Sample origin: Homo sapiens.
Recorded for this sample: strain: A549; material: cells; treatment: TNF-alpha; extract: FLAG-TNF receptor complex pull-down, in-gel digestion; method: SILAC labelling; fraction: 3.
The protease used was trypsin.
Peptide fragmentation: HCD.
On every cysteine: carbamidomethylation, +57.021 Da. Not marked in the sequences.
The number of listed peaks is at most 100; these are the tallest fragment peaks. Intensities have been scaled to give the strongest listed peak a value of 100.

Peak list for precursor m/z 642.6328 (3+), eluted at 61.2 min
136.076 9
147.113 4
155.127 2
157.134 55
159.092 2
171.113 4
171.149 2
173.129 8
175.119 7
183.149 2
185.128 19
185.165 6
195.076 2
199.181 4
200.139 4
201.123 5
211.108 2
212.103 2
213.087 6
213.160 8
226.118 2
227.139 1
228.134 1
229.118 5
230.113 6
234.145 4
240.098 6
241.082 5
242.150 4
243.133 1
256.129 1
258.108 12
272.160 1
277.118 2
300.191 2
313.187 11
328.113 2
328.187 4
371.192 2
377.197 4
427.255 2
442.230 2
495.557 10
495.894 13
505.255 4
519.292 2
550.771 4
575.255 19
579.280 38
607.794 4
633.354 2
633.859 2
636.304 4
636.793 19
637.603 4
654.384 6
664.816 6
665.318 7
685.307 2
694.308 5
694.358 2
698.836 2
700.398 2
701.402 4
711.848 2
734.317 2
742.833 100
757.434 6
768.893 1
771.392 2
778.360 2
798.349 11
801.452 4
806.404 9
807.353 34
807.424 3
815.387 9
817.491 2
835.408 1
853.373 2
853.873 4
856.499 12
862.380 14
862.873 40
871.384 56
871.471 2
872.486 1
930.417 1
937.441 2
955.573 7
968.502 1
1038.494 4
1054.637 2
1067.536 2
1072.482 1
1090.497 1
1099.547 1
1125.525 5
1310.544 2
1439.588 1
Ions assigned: 136.076 Imm-Y, 157.134 a2, 175.119 y1, 185.128 b2, 213.087 int PD, 230.113 int QE-CO, 240.098 int QE-H2O, 242.150 int IQ, 258.108 int QE, 313.187 b3, 328.113 int PDD, 371.192 int IQE, 377.197 y3, 442.230 b4, 505.255 y4, 579.280 y9++, 636.304 b6-H2O, 636.793 y10++, 685.307 y11-H2O++, 694.308 y11++, 734.317 y12-NH3++, 742.833 y12++, 807.353 y13++, 815.387 y6, 862.380 y14-H2O++, 862.873 y14-NH3++, 871.384 y14++, 930.417 y7
ID: AIQEPDDARDYFQMAR
Assignment confidence: 99%
Modified residues: none; Chemical formula: C82H124N24O28S; Precursor mass error: +1.5 ppm; Bonds covered: 11 of 15; Protein's organism: Homo sapiens; Observed mass: 1924.877 Da; Order taken from the database: A1-I2, A8-R9, Y11-F12, M14-A15